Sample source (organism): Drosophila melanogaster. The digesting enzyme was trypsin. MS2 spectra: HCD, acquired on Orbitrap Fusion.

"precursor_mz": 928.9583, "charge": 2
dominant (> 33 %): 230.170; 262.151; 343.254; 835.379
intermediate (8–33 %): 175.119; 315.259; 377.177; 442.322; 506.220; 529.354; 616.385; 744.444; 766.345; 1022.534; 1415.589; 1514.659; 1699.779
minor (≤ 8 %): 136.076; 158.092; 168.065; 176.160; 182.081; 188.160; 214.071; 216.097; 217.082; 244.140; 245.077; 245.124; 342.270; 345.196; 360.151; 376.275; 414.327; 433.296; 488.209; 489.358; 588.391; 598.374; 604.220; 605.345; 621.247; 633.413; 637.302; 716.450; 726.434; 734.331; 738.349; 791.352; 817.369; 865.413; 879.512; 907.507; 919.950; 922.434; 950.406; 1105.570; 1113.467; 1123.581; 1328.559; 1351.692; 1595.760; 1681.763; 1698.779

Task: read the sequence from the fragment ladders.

For the precursor at m/z 928.9583 in charge state 2+, the neutral mass is 1855.902 Da.

y series, C-terminal end first, starting from the mass of water plus a proton (19.018):
y1 175.119: +156.101 = R
y2 262.151: +87.032 = S
y3 377.177: +115.026 = D
y4 506.220: +129.043 = E
y5 621.247: +115.027 = D
y6 734.331: +113.084 = L/I
y7 835.379: +101.048 = T
y8 950.406: +115.027 = D
y9 1113.467: +163.061 = Y
y11 1328.559: +215.092 = a gap that fits N + T, or Q + S (order open)
y12 1415.589: +87.030 = S
y13 1514.659: +99.070 = V
Whole peptide (MH+) minus the last y ion: 342.25 = L/I with the terminal +229.16

b series, reading in from the N-terminus, initial value a proton (1.007):
b1 343.254: +342.247 = L/I with the terminal +229.16
b2 442.322: +99.068 = V
b3 529.354: +87.032 = S
b4 616.385: +87.031 = S
b5 744.444: +128.059 = Q
b6 907.507: +163.063 = Y
b7 1022.534: +115.027 = D
b8 1123.581: +101.047 = T
b10 1351.692: +228.111 = a gap that fits D + L/I, or E + V, or M + P (order open)
b12 1595.760: +244.068 = a gap that fits D + E (order open)
MH+ minus water minus the last b ion: 243.14 = a gap that fits R + S (order open)

(+229.16)-IVSSQYDTIDEDSR matches; calculated mass 1855.900 Da. The mass differences alone cannot distinguish L from I.

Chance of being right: 99%
Peaks accounted for: 136.08 imm Y, 158.09 y1-NH3, 175.12 y1, 216.10 int SQ, 217.08 int DT, 230.17 whole tag, 244.14 y2-H2O, 245.08 int DE, 245.12 y2-NH3, 262.15 y2, 315.26 a1, 343.25 b1, 360.15 y3-NH3, 377.18 y3, 414.33 a2, 442.32 b2, 488.21 y4-H2O, 506.22 y4, 529.35 b3, 588.39 a4, 598.37 b4-H2O, 604.22 y5-NH3, 616.39 b4, 621.25 y5, 716.45 a5, 726.43 b5-H2O, 734.33 y6, 744.44 b5, 817.37 y7-H2O, 835.38 y7, 879.51 a6, 907.51 b6, 919.95 p-H2O++, 950.41 y8, 1022.53 b7, 1105.57 b8-H2O, 1113.47 y9, 1123.58 b8, 1328.56 y11, 1351.69 b10, 1415.59 y12, 1514.66 y13, 1595.76 b12